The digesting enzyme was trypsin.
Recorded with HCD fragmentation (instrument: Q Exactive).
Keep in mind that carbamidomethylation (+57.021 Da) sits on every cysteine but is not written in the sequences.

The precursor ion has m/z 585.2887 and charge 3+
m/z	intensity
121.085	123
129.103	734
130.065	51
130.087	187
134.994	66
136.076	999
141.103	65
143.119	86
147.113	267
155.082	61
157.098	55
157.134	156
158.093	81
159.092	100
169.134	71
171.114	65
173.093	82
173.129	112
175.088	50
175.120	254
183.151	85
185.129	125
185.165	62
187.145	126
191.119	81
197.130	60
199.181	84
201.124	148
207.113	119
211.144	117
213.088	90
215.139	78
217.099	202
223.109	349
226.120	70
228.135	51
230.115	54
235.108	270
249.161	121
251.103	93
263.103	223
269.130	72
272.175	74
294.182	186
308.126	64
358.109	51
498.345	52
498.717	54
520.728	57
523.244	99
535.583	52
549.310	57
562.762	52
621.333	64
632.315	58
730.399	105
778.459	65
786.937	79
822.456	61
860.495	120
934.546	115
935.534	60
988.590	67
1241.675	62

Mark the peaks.
mz,ion
147.11,y1
294.18,y2
778.46,y6
934.55,y8
549.31,y9²⁺
1241.68,y11
621.33,y11²⁺
263.10,b2
129.10,y1-H2O
130.09,y1-NH3
860.50,y7-NH3
235.11,a2
308.13,int(SYG)
136.08,Imm-Y

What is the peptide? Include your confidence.
FDSYGSYGVNKLEFK - 99%

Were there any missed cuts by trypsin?
After K11; 1 in total.

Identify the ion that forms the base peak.
m/z 136.076: Imm-Y, the immonium ion of tyrosine.

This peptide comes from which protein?
DUF4340 domain-containing protein (KsCSTR_20450, Q1Q2S8, Kuenenia stuttgartiensis), residues 331 to 345 (not unique: other genes encoding it, 1).

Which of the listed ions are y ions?
y1, y2, y6, y8, y9 and y11.